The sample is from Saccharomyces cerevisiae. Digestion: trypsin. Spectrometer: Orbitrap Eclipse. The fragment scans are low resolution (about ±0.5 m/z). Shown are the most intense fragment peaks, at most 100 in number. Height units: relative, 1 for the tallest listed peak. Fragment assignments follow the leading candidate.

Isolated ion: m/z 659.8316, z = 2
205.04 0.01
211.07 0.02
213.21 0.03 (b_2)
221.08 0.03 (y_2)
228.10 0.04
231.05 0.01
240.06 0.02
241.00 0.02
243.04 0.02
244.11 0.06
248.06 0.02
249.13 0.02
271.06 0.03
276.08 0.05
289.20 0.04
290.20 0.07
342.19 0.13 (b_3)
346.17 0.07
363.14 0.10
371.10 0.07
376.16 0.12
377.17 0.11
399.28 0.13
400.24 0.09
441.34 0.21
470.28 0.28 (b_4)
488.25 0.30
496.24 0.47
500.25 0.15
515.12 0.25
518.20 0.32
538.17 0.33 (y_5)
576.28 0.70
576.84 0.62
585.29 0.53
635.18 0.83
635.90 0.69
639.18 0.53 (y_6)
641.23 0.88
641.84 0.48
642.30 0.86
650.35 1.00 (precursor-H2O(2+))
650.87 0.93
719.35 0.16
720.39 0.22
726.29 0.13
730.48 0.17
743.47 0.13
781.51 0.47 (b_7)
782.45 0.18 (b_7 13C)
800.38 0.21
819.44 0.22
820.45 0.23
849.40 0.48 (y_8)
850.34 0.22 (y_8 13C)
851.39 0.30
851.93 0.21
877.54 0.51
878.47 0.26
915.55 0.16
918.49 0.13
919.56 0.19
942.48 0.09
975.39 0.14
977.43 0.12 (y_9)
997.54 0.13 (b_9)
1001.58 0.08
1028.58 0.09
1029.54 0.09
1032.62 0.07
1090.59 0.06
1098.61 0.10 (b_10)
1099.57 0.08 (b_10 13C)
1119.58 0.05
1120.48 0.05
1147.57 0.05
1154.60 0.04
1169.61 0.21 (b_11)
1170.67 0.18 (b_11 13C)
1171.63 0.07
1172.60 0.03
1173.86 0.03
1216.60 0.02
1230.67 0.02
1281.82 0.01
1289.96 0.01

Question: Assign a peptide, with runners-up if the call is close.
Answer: VIEQPITSETAM - 99%

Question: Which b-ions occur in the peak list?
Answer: b2, b3, b4, b7, b9, b10 and b11.